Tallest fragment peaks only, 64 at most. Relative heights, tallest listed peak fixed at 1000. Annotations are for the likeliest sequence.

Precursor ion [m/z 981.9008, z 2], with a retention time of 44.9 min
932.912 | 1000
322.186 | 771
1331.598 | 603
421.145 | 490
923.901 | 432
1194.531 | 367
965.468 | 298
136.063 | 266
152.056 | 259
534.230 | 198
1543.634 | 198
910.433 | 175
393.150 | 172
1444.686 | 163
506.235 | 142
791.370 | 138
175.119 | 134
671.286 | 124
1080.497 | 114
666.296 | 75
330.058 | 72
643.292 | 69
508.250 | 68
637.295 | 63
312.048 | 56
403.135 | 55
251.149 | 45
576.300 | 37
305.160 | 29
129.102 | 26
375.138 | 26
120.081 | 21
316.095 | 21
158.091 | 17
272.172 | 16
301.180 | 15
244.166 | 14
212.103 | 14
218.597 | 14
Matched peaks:
175.12: y1 +R
322.19: y2 +F
508.25: y4 +AD
637.30: y5 +E
965.47: y8 +SQI
1080.50: y9 +D
1194.53: y10 +N
1331.60: y11 +H
666.30: y11(2+)
1444.69: y12 +L
791.37: y13(2+) +H
158.09: y1-NH3
305.16: y2-NH3
421.15: b4-H3PO4
534.23: b5-H3PO4
671.29: b6-H3PO4
1543.63: b14-H3PO4
932.91: parent-H3PO4(2+)
251.15: internal-HL
120.08: Imm-F
Peptide call: [Acetyl]-S[Phospho]GDHLHNDSQIEADFR (0.99)
Modified residues: acetylation on the N-terminus and phosphorylation on S1
Formula: C78H116N25O33P
Monoisotopic mass: 1961.7905 Da
Error: -1.8 ppm
Matched intensity: 72%
Backbone bonds with an ion: 10 of 15
Protein: DNA topoisomerase 1 (TOP1, P11387)
Residues: 2-17

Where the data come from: The biological source of the sample is Homo sapiens. Experimental condition: material: cancer cell line. The protein sample was treated with trypsin for digestion. The experiment used Q Exactive Plus as its mass spectrometer.